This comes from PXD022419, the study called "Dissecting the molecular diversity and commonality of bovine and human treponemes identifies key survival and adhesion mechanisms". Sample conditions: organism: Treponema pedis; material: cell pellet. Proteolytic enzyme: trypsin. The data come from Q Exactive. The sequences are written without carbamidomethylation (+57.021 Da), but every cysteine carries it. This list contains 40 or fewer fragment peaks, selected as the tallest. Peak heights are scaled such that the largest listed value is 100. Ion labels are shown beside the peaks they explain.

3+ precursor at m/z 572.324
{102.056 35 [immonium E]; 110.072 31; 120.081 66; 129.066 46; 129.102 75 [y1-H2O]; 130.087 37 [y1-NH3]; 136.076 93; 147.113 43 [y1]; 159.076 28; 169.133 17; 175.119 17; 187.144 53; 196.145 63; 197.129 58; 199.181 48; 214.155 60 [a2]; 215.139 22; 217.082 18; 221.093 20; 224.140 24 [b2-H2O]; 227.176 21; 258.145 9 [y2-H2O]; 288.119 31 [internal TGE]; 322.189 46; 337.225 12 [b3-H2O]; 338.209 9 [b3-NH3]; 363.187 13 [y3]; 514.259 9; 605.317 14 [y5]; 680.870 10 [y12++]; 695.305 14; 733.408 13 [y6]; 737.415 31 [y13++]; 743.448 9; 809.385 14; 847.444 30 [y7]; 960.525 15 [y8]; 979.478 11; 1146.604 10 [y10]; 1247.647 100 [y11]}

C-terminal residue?
The residue is lysine (K).

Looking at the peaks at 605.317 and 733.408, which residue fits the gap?
Taking the difference yields 128.091, in agreement with lysine (K), residue mass 128.095.

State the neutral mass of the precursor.
The neutral mass is 1713.950 Da, from (m/z − 1.00728) × 3.

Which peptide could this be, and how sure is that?
QILLTGEINKELSEK
Est. probability: 0.99

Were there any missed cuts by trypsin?
missed=1; after K10.

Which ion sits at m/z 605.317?
The identity of the m/z 605.317 peak is y5: the last 5 residues (ELSEK), charge 1+.